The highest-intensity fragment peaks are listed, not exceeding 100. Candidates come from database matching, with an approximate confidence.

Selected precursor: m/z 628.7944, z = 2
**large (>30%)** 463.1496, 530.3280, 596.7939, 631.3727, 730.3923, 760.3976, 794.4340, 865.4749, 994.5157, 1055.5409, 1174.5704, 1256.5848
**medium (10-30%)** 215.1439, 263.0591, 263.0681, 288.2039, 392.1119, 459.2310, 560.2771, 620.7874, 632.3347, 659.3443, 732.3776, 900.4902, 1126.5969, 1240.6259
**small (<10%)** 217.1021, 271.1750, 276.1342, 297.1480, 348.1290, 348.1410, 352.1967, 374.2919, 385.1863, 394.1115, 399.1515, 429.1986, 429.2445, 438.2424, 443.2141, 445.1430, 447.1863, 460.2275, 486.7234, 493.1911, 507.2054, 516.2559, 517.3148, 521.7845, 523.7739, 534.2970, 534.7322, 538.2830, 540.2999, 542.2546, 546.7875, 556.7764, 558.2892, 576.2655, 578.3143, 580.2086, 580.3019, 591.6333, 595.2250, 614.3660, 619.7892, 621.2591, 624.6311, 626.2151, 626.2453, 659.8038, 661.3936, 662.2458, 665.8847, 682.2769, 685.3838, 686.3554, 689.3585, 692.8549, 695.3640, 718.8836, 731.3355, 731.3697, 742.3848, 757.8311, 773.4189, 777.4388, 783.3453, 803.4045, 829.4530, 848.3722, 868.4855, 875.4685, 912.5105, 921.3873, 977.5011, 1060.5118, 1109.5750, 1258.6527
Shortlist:
- DM[Oxidation]EAYTLELR - high, 99%
Elemental formula: C53H85N13O20S | Precursor error: -1.0 ppm | Share of listed intensity explained: 46% | Cleavages seen: 6 of 9 | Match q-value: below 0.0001 | Species: Akkermansia muciniphila | Measured neutral mass: 1255.574 Da
Assignments:
263.07  b2
271.18  y2-NH3
288.20  y2
392.11  b3
399.15  b4-CH4SO
445.14  b4-H2O
463.15  b4
530.33  y4
596.79  precursor-CH4SO++
619.79  precursor-H2O++
626.22  b5
631.37  y5
794.43  y6
865.47  y7
977.50  y8-NH3
994.52  y8
1256.58  precursor

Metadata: The origin of the sample is Akkermansia muciniphila ATCC BAA-835. Experimental condition: strain: ATCC BAA-835; treatment: monoculture; medium: BHI base medium; material: cell pellet; time: 24 h. Protease: trypsin. Run on timsTOF Pro.